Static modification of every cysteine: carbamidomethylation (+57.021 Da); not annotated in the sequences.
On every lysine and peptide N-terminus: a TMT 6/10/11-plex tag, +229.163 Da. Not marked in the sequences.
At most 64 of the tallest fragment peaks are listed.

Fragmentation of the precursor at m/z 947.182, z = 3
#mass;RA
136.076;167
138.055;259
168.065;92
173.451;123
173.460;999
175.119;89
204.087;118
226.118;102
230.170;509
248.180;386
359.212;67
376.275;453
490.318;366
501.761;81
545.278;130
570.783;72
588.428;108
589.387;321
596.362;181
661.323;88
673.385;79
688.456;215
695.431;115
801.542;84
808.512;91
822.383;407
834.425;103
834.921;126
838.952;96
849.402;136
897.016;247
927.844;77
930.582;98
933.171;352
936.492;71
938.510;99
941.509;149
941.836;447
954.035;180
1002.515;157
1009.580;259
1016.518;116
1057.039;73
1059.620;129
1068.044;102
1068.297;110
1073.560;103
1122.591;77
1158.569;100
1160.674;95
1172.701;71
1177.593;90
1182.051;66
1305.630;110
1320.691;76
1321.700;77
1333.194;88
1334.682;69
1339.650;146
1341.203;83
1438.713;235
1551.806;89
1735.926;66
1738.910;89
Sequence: EQGYDPFKEDLNHLVGYK (90%)
Chemical formula: C122[13C]12H202N27[15N]3O37; Monoisotopic mass: 2838.5161 Da; Backbone bonds with an ion: 8 of 17; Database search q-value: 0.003; Order not fixed by the main ion series: Q2-D5, P6-D10, N12-H13, G16-Y17
Peak labels:
mz,ion
376.275,y1
596.362,y3
695.431,y4
808.512,y5
1059.620,y7
1172.701,y8
1009.580,y13++
359.212,b1
822.383,b5
834.425,b10++
1016.518,b13++
1122.591,b15++
941.509,precursor-NH3+++
136.076,immonium Y
230.170,cleaved tag
834.921,b10++ iso1
941.836,precursor-NH3+++ iso1

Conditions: Biological source: Homo sapiens. Recorded for this sample: material: sperm from semen; clinical group: normal. The peptides come from proteins digested with trypsin. MS2 spectra: HCD, acquired on Orbitrap Fusion.